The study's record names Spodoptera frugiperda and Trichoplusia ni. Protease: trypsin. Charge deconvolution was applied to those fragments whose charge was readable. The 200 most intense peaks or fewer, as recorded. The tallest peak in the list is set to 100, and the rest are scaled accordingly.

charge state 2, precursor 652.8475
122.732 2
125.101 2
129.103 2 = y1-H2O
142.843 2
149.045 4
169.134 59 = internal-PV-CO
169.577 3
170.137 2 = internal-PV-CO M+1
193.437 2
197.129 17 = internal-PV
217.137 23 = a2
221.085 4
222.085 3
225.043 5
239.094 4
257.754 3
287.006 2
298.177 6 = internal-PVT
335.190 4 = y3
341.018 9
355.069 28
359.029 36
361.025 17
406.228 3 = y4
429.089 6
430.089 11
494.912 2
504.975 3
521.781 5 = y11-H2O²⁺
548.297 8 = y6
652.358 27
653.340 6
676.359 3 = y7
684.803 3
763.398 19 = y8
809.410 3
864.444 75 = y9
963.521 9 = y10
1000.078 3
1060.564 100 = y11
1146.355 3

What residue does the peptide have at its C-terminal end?
Lysine (K).

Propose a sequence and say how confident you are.
LMPVTSQAAATSK 99%

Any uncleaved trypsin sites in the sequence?
Missed cleavages: none.

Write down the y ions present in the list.
y3, y4, y6, y7, y8, y9, y10 and y11.

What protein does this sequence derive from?
Protein lin-54 homolog isoform X1 (LOC113507636, A0A7E5X0W9, Trichoplusia ni), residues 350 to 362.